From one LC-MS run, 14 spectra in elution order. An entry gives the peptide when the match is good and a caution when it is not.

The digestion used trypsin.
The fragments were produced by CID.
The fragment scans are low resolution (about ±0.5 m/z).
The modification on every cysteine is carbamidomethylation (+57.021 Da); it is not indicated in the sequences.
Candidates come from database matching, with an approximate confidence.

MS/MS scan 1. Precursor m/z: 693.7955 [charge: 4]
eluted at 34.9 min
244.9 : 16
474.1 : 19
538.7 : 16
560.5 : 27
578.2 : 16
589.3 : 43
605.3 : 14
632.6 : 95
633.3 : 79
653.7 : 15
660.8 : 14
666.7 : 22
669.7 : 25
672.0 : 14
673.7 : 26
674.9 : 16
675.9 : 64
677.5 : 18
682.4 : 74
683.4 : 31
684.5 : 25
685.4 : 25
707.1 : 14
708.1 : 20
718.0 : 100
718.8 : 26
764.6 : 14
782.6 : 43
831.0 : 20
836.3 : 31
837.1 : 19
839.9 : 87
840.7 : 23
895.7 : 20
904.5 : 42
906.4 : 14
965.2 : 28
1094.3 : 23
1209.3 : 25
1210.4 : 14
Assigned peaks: 589.3 (y9++) | 632.6 (y10++ +S) | 682.4 (y11++ +V) | 718.0 (y12++ +A) | 782.6 (y13++ +E) | 839.9 (y14++ +D) | 560.5 (y14+++) | 904.5 (y15++ +E) | 578.2 (b5) | 707.1 (b6 +E) | 836.3 (b7 +E) | 965.2 (b8 +E) | 1094.3 (b9 +E) | 1209.3 (b10 +D) | 605.3 (b10++) | 669.7 (b11++ +E) | 831.0 (y14-H2O++) | 660.8 (b11-H2O++) | 474.1 (y7++ or b8-H2O++) | 538.7 (y8++ or b9-H2O++) | 837.1 (b7 isotope) | 1210.4 (b10 isotope)
Peptide call: (pyro)-QSHQNEEEEDEAVSTEHWHQSPR
Chance of being right: 99%
Modifications: cyclisation to pyroglutamate on the N-terminus
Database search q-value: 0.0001
Observed mass: 2771.153 Da
Order not shown by the fragments: Q1-N5, T15-R23

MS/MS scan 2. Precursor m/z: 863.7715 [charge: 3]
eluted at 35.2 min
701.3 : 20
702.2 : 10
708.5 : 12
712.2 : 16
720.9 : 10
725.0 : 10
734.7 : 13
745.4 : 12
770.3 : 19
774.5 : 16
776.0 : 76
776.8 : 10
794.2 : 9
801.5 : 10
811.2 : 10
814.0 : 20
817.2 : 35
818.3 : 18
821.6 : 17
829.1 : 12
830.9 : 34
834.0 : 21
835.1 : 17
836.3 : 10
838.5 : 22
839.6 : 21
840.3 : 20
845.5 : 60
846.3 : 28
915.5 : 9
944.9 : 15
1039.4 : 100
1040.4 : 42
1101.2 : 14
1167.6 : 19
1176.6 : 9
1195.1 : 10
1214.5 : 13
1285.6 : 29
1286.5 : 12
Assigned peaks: 701.3 (y7) | 1039.4 (y10 +PLQ) | 1167.6 (y11 +Q) | 915.5 (b8) | 1214.5 (b11 +GEI) | 1285.6 (b12 +A) | 776.0 (b14++ +HQ) | 944.9 (b17++ +PLQ) | 770.3 (b7-NH3) | 702.2 (y7 isotope) | 1040.4 (y10 isotope) | 1286.5 (b12 isotope)
Peptide call: (pyro)-QGHREPVQGEIAHQPLQPTGPSSR
Chance of being right: 90%
Modifications: cyclisation to pyroglutamate on the N-terminus
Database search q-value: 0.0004
Observed mass: 2588.293 Da
Order not shown by the fragments: Q1-Q8, G9-I11, P15-Q17, P18-R24

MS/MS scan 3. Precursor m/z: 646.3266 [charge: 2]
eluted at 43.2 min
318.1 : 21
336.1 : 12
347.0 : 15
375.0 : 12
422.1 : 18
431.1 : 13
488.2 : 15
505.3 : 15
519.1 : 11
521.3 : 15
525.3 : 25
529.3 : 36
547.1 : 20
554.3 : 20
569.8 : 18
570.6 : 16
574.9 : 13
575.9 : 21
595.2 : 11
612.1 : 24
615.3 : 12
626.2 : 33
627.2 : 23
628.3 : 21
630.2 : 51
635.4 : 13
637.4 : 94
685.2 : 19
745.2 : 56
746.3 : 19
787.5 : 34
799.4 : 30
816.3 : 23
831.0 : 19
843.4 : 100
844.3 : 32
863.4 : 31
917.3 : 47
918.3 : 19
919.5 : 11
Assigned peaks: 745.2 (y7) | 816.3 (y8 +A) | 917.3 (y9 +T) | 375.0 (b4) | 630.2 (b7-H2O) | 347.0 (a4) | 519.1 (a6) | 547.1 (b6 or y5) | 637.4 (precursor-H2O++) | 746.3 (y7 isotope) | 918.3 (y9 isotope)
Peptide call: MSGVTATPPGAFR
Chance of being right: 90%
Modifications: none
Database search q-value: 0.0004
Observed mass: 1290.639 Da
Order not shown by the fragments: M1-V4, T7-R13

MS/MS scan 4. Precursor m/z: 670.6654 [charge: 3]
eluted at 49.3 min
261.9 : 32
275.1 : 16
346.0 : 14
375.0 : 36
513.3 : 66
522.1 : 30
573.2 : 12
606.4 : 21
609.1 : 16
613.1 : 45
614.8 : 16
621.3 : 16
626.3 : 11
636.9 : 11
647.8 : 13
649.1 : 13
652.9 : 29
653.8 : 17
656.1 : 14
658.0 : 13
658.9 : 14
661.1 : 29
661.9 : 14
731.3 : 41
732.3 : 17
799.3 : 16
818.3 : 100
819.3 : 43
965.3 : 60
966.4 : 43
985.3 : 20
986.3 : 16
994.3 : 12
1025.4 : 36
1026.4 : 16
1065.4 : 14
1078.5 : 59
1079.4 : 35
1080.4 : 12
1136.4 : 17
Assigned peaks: 661.1 (y12++) | 818.3 (b7)
Peptide call: LMPFSNQLEMSSDKGAVR
Chance of being right: 80%
Other candidates: other (prob. 20%)
Observed mass: 2008.974 Da

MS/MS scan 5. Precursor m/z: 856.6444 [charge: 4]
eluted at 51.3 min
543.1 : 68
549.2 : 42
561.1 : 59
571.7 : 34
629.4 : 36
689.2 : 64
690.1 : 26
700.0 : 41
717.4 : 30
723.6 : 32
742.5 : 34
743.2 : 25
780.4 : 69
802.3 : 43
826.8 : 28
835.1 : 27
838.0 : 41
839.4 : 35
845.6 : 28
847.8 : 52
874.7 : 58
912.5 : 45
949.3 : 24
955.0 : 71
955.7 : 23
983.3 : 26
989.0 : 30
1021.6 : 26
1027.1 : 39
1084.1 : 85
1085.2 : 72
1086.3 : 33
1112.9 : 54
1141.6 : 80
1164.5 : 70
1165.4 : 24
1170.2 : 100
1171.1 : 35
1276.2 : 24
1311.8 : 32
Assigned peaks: 561.1 (y5) | 689.2 (y6 +Q) | 802.3 (y7 +L) | 835.1 (y25+++) | 955.0 (b16++) | 983.3 (b17++ +G) | 1112.9 (b20++ +MAG) | 742.5 (b20+++) | 1141.6 (b21++ +G) | 1170.2 (b22++ +G) | 780.4 (b22+++) | 1276.2 (b24++ +PD) | 1311.8 (b25++ +A) | 874.7 (b25+++) | 912.5 (b26+++ +L) | 989.0 (b28+++ +QT) | 1027.1 (b29+++ +D) | 690.1 (y6 isotope)
Peptide call: ERMEQFTAQNEEEKTGGMAGGGPDALQTDGLR
Chance of being right: 90%
Modifications: none
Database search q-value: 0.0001
Observed mass: 3422.548 Da
Order not shown by the fragments: E1-T7, A8-G16, M18-G20, P23-D24, G30-R32

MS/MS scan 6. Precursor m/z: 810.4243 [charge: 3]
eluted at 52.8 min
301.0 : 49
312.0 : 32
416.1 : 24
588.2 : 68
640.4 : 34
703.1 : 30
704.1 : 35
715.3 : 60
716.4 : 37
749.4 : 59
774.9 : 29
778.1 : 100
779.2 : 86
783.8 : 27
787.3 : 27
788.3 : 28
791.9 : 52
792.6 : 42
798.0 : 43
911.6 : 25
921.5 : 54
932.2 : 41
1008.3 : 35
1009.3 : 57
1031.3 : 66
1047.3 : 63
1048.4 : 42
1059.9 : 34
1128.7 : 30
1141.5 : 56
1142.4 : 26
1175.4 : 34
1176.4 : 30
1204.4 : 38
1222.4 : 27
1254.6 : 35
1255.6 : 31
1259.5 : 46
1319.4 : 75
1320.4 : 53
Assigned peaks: 312.0 (y2 +HR) | 588.2 (y4 +FE) | 703.1 (y5 +D) | 932.2 (y7 +QT) | 1047.3 (y8 +D) | 1175.4 (y9 +K) | 715.3 (b6) | 911.6 (b8 +PV) | 1141.5 (b10 +TE) | 1254.6 (b11 +L) | 749.4 (b13++ +KD) | 921.5 (b16++ +QTD) | 1059.9 (b18++ +FE) | 787.3 (y6-NH3) | 1048.4 (y8 isotope) | 1142.4 (b10 isotope) | 1176.4 (y9 isotope) | 1255.6 (b11 isotope)
Peptide call: RALVFQPVTELKDQTDFEHR
Chance of being right: 90%
Modifications: none
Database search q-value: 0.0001
Observed mass: 2428.251 Da
Order not shown by the fragments: R1-Q6, P7-V8, T9-E10, Q14-T15, F17-E18, H19-R20

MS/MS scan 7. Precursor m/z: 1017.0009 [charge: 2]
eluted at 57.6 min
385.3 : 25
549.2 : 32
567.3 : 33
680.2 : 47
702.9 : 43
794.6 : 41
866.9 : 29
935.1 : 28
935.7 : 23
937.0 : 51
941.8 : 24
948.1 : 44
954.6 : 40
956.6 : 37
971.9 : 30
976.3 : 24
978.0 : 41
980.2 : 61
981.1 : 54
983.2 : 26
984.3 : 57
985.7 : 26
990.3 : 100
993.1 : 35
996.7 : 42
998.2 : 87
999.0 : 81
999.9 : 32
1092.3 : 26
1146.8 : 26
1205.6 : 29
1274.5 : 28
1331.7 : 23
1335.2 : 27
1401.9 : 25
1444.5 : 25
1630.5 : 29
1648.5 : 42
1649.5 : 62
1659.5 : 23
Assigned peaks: 385.3 (y3 +PIR) | 956.6 (y8) | 1274.5 (y12) | 990.3 (b10) | 1205.6 (b12 +SQ) | 1648.5 (b16)
Peptide call: GLEQETTSSGSQGWTVPIR
Chance of being right: 90%
Modifications: none
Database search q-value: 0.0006
Observed mass: 2031.987 Da
Order not shown by the fragments: G1-T7, S8-G10, G13-V16, P17-R19

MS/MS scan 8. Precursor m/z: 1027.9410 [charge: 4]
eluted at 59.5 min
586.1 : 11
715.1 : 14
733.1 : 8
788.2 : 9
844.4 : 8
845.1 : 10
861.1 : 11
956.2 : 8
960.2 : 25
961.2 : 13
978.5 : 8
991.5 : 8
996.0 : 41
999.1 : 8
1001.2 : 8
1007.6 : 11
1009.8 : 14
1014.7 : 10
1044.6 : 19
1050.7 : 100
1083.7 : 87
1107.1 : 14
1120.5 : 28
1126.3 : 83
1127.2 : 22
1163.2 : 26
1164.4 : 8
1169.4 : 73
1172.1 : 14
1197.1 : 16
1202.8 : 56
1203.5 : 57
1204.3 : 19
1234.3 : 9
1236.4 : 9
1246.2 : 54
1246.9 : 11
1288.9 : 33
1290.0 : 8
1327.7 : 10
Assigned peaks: 1107.1 (y18++) | 1236.4 (y20++ +EE) | 1007.6 (y24+++) | 1050.7 (y25+++ +E) | 1083.7 (y26+++ +V) | 1126.3 (y27+++ +Q) | 1169.4 (y28+++ +E) | 1246.2 (y30+++ +ET) | 1288.9 (y31+++ +E) | 733.1 (b6) | 960.2 (b8 +QV) | 586.1 (b5-H2O) | 844.4 (b7-NH3) | 961.2 (b8 isotope)
Peptide call: (ac)-SDEETEQVEEQYEEEEEAQEEEEVQEEEKPRPK
Chance of being right: 90%
Modifications: acetylation on the N-terminus
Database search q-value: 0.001
Observed mass: 4107.735 Da
Order not shown by the fragments: S1-D2, E4-T5, E10-E13, E16-K33

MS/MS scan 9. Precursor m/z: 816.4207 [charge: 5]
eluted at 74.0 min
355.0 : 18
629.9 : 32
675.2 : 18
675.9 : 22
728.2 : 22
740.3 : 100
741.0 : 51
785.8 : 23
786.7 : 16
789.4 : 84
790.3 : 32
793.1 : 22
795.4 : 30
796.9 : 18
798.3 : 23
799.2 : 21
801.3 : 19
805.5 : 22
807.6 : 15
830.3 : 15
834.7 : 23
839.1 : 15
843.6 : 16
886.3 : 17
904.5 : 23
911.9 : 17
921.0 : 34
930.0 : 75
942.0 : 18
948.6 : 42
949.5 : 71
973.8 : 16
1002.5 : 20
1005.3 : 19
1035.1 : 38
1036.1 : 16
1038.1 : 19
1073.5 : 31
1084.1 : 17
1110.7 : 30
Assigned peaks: 675.2 (y5) | 839.1 (y14++) | 1110.7 (y19++) | 741.0 (y19+++) | 830.3 (b8) | 930.0 (b18++) | 1035.1 (b20++ +PI) | 834.7 (b24+++) | 728.2 (b21+++ or b13++)
Peptide call: SKESADLVWTKPLSDGGSPILGYVVEYQKPGTAQWDR
Chance of being right: 90%
Modifications: none
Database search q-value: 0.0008
Observed mass: 4077.067 Da
Order not shown by the fragments: S1-V8, W9-S18, P19-I20, L21-Y23, V25-T32, A33-R37

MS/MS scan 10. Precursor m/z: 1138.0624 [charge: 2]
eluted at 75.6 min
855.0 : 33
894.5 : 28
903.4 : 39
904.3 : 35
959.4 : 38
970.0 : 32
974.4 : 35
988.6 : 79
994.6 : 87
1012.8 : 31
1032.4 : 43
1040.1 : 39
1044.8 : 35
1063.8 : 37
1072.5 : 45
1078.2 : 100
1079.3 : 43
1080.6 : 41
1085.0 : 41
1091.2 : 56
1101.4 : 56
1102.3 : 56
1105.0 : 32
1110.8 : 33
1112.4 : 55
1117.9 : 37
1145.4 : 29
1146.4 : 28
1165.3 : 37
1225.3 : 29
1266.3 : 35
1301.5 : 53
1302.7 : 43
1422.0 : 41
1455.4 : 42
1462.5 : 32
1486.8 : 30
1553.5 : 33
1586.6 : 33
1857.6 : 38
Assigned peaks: 903.4 (y9) | 1032.4 (y10 +E) | 1145.4 (y11 +L) | 1301.5 (y13 +GV) | 974.4 (b9) | 1857.6 (b18) | 1225.3 (b12-H2O) | 1586.6 (y16 or b15) | 1302.7 (y13 isotope)
Peptide call: SLETEEGDLGVLEVDTGIAEAK
Chance of being right: 90%
Modifications: none
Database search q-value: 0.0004
Observed mass: 2274.110 Da
Order not shown by the fragments: S1-L9, G10-V11, V14-I18, A19-K22

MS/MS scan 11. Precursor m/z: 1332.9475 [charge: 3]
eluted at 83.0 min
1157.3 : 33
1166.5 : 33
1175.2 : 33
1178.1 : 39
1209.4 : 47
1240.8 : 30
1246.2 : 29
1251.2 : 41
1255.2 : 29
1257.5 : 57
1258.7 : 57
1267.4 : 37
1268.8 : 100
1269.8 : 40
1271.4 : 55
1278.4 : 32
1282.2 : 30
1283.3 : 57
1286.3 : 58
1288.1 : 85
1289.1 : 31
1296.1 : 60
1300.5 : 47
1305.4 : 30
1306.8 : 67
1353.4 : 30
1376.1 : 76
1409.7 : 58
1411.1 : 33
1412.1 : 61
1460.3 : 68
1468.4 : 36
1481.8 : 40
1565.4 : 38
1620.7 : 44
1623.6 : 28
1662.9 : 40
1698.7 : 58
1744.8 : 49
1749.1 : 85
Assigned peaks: 1209.4 (y11) | 1271.4 (y23++) | 1306.8 (y24++ +A) | 1412.1 (y26++ +PL) | 1662.9 (y30++) | 1698.7 (y31++ +A) | 1749.1 (y32++ +T) | 1166.5 (y32+++)
Peptide call: EGQDATACEVNPLACLSQTATCAPEIPAFSHGGFAYR
Chance of being right: 60%
Other candidates: other (prob. 40%)
Observed mass: 3995.821 Da

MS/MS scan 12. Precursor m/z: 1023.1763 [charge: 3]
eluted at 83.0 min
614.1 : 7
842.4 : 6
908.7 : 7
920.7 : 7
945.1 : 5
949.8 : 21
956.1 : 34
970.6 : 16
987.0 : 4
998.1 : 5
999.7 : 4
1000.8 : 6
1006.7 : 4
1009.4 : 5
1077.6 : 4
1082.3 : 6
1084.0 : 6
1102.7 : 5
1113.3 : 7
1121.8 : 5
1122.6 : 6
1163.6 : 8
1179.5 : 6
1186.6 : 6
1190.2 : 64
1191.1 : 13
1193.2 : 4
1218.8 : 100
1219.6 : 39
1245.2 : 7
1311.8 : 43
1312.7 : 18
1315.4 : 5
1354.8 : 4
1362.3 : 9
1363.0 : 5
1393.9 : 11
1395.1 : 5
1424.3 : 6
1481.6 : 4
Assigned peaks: 920.7 (y15++) | 956.1 (y16++ +A) | 1190.2 (y21++) | 1218.8 (y22++ +G) | 1311.8 (y23++ +W) | 1362.3 (y24++ +T) | 970.6 (y25+++ +W) | 999.7 (y26+++ +S)
Peptide call: ASWTWGPEGQGAILLVNCDRDTPWLPK
Chance of being right: 90%
Modifications: only the fixed ones
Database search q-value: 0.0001
Observed mass: 3066.507 Da
Order not shown by the fragments: P7-G11, I13-K27

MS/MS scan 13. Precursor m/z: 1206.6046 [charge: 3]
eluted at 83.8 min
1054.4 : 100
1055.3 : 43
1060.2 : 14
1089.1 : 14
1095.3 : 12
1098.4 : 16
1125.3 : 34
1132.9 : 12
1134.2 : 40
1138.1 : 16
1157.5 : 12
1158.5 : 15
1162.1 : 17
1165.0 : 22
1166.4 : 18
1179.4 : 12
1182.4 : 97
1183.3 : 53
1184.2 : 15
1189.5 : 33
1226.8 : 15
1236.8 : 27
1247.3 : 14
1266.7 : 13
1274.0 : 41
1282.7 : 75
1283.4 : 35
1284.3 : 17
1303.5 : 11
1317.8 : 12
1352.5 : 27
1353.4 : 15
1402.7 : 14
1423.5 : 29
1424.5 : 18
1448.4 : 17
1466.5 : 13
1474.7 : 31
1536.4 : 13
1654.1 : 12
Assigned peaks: 1054.4 (y9) | 1125.3 (y10 +A) | 1182.4 (y11 +G) | 1352.5 (y13 +GL) | 1423.5 (y14 +A) | 1157.5 (y22++) | 1303.5 (y24++ +YQ) | 1162.1 (b21++) | 1247.3 (b23++ +LG) | 1282.7 (b24++ +A) | 1474.7 (b28++) | 1158.5 (b10-H2O) | 1089.1 (b19-H2O++) | 1055.3 (y9 isotope) | 1183.3 (y11 isotope) | 1353.4 (y13 isotope) | 1424.5 (y14 isotope)
Peptide call: ISNLKENTLYQFQVSAMNIAGLGAPSTVSECFK
Chance of being right: 90%
Modifications: only the fixed ones
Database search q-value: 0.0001
Observed mass: 3616.792 Da
Order not shown by the fragments: I1-L9, Y10-Q11, F12-I19, P25-V28, S29-K33

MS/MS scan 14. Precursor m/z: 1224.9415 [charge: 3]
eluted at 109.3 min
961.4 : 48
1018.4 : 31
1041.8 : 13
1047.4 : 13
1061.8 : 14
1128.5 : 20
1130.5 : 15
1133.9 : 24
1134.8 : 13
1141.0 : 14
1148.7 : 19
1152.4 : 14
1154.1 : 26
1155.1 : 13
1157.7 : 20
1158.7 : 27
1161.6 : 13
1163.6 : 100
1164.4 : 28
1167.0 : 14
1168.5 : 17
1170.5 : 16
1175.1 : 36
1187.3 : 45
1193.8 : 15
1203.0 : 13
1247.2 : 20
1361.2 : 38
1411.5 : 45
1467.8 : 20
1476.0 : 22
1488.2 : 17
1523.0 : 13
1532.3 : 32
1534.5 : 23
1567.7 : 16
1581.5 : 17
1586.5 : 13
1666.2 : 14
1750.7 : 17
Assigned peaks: 1411.5 (y27++) | 1476.0 (y28++ +E) | 1532.3 (y29++ +L) | 1163.6 (y34+++) | 1187.3 (y35+++ +A) | 1203.0 (b24++) | 1193.8 (b24-H2O++)
Peptide call: IAPVASALETTFDVVAAFSGVDLEGGTCSHPLTPDK
Chance of being right: 60%
Other candidates: other (prob. 40%)
Observed mass: 3671.803 Da